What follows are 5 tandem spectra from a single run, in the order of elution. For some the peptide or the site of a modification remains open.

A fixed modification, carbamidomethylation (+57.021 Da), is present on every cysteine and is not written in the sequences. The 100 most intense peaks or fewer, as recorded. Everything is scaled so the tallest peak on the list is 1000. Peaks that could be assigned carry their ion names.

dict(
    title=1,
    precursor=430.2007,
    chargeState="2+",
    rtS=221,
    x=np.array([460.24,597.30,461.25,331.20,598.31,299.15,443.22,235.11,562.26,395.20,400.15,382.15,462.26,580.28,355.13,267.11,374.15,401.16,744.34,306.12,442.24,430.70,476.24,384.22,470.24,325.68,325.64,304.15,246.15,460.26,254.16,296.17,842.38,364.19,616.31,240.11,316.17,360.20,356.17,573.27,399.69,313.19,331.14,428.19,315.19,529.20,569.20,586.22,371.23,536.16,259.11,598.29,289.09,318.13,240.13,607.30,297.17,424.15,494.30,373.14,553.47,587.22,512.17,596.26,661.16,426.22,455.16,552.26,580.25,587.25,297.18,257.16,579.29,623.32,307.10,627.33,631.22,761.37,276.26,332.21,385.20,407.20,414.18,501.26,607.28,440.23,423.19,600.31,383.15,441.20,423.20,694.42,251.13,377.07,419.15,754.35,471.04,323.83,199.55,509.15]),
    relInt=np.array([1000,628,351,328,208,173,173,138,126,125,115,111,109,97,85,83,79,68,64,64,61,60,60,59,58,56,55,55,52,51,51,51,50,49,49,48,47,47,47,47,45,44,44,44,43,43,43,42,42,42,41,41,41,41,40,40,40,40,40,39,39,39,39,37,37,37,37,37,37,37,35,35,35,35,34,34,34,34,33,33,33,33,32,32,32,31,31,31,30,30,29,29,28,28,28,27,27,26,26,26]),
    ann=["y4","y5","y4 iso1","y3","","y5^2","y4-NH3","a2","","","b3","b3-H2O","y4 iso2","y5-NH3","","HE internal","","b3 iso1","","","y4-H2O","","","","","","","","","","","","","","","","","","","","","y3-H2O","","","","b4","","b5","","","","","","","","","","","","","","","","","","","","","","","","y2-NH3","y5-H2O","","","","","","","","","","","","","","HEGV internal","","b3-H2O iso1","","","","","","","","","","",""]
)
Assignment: DFHEGVR
How sure: fairly confident
Not ruled out: -
Molecular formula: C37H54N12O12; Precursor error: -13.4 ppm; Observed mass: 858.387 Da; Termini: one end was not made by the enzyme; Order not fixed by the main ion series: D1-F2, V6-R7

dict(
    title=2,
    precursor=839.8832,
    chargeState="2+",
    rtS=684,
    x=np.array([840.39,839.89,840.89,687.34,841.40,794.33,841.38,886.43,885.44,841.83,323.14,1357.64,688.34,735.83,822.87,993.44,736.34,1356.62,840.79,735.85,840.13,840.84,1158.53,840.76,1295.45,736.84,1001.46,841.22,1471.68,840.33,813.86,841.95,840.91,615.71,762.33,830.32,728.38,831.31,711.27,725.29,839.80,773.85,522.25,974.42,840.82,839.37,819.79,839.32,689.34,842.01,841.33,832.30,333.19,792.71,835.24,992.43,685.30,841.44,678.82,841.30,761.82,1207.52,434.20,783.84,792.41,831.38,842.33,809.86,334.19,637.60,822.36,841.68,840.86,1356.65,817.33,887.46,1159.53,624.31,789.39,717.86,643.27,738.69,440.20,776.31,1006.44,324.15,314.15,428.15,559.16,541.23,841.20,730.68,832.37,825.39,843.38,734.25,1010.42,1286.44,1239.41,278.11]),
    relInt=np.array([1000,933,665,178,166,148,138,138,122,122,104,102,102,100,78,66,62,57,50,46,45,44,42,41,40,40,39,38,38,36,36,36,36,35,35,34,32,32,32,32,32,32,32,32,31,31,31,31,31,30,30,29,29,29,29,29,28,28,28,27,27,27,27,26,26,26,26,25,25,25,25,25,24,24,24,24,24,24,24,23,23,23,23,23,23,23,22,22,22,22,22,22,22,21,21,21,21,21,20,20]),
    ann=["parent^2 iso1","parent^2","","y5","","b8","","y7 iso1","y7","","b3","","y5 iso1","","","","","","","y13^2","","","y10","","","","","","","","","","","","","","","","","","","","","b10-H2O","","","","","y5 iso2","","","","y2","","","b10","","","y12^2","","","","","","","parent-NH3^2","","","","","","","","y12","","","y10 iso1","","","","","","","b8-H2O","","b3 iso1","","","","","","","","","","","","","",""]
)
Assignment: AHNPTGTDPTPEQWK
How sure: confident
Not ruled out: -
Molecular formula: C73H107N21O25; Precursor error: -13.6 ppm; Observed mass: 1677.752 Da; Termini: one end was not made by the enzyme; Order not fixed by the main ion series: A1-H2, P4-T5, G6-D8, P9-T10, P11-Q13, W14-K15

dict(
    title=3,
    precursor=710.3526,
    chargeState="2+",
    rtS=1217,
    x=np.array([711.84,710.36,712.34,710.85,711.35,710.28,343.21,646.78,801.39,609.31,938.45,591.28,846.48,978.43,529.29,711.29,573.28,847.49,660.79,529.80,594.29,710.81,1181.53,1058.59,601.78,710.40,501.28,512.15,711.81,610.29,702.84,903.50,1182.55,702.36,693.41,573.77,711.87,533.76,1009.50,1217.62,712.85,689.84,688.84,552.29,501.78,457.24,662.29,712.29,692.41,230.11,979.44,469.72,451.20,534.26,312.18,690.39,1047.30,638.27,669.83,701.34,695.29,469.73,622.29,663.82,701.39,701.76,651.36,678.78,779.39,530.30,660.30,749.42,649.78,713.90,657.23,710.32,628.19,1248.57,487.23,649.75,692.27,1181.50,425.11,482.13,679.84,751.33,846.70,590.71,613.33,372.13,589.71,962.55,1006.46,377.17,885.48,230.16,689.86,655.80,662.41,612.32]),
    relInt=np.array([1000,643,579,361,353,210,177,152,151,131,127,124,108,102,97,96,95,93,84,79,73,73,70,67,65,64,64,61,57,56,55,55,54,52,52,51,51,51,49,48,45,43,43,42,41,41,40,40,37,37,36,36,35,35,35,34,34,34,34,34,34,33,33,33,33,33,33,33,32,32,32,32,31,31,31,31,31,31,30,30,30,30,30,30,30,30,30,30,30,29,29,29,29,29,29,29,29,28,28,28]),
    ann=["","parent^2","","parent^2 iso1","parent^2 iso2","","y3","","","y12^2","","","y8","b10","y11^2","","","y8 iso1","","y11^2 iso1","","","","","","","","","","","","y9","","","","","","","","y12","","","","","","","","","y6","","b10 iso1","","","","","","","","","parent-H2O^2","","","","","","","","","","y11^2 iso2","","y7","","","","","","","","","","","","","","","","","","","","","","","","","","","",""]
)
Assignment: TTCGPGPGHLVPAR
How sure: leaning
Not ruled out: -
Observed mass: 1418.691 Da

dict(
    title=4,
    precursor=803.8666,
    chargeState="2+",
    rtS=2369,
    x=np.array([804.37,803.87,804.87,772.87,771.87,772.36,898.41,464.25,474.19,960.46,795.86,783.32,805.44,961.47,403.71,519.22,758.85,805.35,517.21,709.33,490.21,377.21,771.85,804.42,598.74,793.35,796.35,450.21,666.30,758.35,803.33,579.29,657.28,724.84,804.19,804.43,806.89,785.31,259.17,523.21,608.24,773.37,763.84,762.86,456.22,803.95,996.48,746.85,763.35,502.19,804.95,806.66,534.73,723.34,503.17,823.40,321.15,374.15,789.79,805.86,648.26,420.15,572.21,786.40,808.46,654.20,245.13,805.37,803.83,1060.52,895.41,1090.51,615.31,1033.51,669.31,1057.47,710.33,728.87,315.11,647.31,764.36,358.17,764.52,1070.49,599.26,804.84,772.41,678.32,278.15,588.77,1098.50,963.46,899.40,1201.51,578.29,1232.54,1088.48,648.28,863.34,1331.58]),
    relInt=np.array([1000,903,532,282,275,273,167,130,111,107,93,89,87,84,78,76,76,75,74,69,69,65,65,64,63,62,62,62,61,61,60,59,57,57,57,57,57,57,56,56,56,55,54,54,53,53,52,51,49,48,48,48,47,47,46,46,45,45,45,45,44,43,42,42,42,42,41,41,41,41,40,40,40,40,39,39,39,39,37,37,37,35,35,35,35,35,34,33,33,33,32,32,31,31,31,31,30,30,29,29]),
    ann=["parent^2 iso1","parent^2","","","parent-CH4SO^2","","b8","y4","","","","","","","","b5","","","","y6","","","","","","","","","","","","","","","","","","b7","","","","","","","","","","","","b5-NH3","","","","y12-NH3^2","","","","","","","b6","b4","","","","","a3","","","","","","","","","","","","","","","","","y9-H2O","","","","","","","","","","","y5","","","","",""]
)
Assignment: SGQM[Oxidation]VEHLMNSVMK
How sure: tentative
Not ruled out: -
Observed mass: 1605.719 Da

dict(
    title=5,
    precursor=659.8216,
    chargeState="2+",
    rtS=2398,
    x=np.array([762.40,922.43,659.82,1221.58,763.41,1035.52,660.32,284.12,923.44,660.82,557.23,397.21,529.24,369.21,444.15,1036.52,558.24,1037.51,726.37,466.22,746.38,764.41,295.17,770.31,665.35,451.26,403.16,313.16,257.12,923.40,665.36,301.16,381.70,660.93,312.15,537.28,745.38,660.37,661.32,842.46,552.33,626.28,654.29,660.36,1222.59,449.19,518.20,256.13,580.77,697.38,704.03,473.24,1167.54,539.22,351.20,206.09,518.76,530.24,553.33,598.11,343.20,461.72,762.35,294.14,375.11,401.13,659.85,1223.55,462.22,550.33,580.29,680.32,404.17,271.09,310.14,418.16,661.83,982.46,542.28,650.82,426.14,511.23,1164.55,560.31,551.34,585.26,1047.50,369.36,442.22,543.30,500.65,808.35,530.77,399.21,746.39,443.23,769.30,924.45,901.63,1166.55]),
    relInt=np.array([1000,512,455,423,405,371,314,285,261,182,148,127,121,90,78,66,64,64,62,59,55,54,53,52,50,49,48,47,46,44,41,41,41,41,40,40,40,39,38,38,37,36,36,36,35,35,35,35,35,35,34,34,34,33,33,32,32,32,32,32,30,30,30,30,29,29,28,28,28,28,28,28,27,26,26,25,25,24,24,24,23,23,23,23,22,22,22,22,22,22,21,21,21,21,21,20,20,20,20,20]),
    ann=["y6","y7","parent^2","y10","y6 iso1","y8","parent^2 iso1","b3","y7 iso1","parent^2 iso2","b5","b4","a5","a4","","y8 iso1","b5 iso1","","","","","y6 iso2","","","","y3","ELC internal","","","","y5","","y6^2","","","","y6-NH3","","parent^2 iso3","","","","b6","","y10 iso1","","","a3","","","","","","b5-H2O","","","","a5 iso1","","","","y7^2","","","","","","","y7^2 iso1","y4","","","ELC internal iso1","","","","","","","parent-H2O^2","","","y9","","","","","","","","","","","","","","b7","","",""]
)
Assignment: PGELCPDVLYR
How sure: confident
Not ruled out: -
Molecular formula: C58H91N15O18S; Precursor error: -7.6 ppm; Observed mass: 1317.629 Da; Termini: one end was not made by the enzyme; Order not fixed by the main ion series: L9-R11

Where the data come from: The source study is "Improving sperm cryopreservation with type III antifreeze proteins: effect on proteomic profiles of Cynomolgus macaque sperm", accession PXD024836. Sample conditions: organism: Macaca fascicularis; material: sperm. enzyme=trypsin. Data were collected on timsTOF Pro.